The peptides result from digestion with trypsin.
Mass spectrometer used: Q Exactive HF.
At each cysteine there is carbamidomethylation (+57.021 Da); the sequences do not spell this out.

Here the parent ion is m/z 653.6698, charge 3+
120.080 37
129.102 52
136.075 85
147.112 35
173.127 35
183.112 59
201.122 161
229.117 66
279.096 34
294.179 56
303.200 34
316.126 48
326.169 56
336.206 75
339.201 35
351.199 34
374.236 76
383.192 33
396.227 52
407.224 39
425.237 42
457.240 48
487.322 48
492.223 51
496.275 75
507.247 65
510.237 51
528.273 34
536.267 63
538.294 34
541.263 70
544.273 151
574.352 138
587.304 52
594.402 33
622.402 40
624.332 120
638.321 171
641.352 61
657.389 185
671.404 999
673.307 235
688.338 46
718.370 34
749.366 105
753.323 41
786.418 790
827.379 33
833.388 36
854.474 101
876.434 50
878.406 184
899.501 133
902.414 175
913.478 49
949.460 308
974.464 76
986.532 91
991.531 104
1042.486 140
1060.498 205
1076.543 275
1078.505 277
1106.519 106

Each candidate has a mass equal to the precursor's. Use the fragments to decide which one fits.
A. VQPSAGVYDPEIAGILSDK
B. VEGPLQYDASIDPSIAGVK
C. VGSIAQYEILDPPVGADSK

Choose B, VEGPLQYDASIDPSIAGVK.

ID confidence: 0.99
Assignments: 129.102 [y1-H2O]; 136.075 [imm(Y)]; 147.112 [y1]; 201.122 [a2]; 229.117 [b2]; 303.200 [y3]; 326.169 [int(IDP)]; 336.206 [y7(2+)]; 339.201 [int(PLQ)]; 374.236 [y4]; 383.192 [b4]; 487.322 [y5]; 496.275 [b5]; 574.352 [y6]; 624.332 [b6]; 671.404 [y7]; 902.414 [b8]; 1042.486 [b10-H2O]; 1060.498 [b10]